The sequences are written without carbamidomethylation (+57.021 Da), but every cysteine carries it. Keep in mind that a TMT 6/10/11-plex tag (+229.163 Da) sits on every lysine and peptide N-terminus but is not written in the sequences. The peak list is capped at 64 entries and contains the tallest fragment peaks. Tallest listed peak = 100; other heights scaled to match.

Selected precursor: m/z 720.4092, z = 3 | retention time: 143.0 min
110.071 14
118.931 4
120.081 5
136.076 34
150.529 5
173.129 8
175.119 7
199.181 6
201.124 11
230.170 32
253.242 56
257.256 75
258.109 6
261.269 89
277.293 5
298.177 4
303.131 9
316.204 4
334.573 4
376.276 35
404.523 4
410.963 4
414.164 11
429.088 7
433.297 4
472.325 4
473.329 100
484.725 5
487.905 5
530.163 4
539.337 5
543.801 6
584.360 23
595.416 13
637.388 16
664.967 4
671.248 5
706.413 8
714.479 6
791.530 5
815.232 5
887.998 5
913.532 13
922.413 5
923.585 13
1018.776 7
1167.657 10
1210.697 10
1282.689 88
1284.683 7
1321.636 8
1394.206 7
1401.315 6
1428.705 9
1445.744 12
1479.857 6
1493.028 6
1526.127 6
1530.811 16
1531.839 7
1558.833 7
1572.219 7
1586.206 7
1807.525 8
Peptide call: IRLPVDEDDYLQPK
P(correct): 0.99
Next best: none
Modified residues: only the fixed ones
Error: +0.8 ppm
Intensity explained: 42%
Precursor neutral mass: 2158.206 Da
Peak assignments:
110.071 14 none
118.931 4 none
120.081 5 none
136.076 34 imm. Y
150.529 5 none
173.129 8 none
175.119 7 none
199.181 6 none
201.124 11 none
230.170 32 tag ion
253.242 56 none
257.256 75 none
258.109 6 none
261.269 89 none
277.293 5 none
298.177 4 none
303.131 9 none
316.204 4 none
334.573 4 none
376.276 35 y1
404.523 4 none
410.963 4 none
414.164 11 none
429.088 7 none
433.297 4 none
472.325 4 none
473.329 100 y2
484.725 5 none
487.905 5 none
530.163 4 none
539.337 5 none
543.801 6 none
584.360 23 y3-NH3
595.416 13 b3-NH3
637.388 16 none
664.967 4 none
671.248 5 PVDEDD internal
706.413 8 none
714.479 6 y4
791.530 5 b5-NH3
815.232 5 none
887.998 5 none
913.532 13 none
922.413 5 none
923.585 13 b6
1018.776 7 none
1167.657 10 b8
1210.697 10 none
1282.689 88 b9
1284.683 7 none
1321.636 8 none
1394.206 7 none
1401.315 6 none
1428.705 9 b10-NH3
1445.744 12 b10
1479.857 6 none
1493.028 6 none
1526.127 6 none
1530.811 16 none
1531.839 7 none
1558.833 7 b11
1572.219 7 none
1586.206 7 none
1807.525 8 none

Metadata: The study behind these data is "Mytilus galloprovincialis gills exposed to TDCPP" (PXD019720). The sample analysed here came from Mytilus galloprovincialis. Sample conditions: run type: fraction series; material: gills; mixed conditions: control, solvent control (acetone) and TDCPP 10 µg/L at 7 and 28 days; extract: high pH reversed-phase peptide fraction; fraction: fraction 4. The protease here was trypsin. Instrument of acquisition: LTQ Orbitrap Elite.